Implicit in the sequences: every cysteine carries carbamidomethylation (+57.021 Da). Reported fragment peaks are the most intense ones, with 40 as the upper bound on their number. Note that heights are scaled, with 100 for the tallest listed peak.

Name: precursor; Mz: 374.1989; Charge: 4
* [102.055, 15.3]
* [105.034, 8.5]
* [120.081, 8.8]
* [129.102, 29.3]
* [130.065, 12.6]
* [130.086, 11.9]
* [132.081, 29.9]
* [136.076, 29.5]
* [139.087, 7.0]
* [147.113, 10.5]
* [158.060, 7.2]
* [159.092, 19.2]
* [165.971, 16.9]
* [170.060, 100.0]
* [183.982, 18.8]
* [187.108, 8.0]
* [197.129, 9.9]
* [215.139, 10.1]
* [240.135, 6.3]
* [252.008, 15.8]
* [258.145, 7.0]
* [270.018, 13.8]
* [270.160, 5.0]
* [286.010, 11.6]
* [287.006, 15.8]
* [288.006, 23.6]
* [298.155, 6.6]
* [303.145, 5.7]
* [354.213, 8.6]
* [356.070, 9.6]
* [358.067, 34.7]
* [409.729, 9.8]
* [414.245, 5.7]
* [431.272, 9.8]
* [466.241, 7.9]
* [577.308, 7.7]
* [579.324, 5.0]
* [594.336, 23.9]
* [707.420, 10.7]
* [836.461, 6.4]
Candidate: WKEDVELYRQK (secure)
PTMs: none
Calculated mass: 1492.7674 Da
Precursor mass error: -0.6 ppm
Cleavages seen: 5 of 10
Organism: Mus musculus
Observed mass: 1492.766 Da
Interpreted peaks: 147.113 y(1), 431.272 y(3), 594.336 y(4), 707.420 y(5), 354.213 y(5)^2, 836.461 y(6), 129.102 y(1)-H2O, 130.086 y(1)-NH3, 258.145 y(2)-NH3, 414.245 y(3)-NH3, 577.308 y(4)-NH3, 409.729 y(6)-H2O^2, 298.155 b(2)-NH3, 102.055 Imm-E, 136.076 Imm-Y, 159.092 Imm-W

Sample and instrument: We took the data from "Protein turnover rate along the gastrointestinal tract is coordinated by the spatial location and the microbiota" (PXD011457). Sample organism: Mus musculus. Recorded for this sample: fraction: SAX fraction pH 3. enzyme=trypsin. Acquired with HCD fragmentation.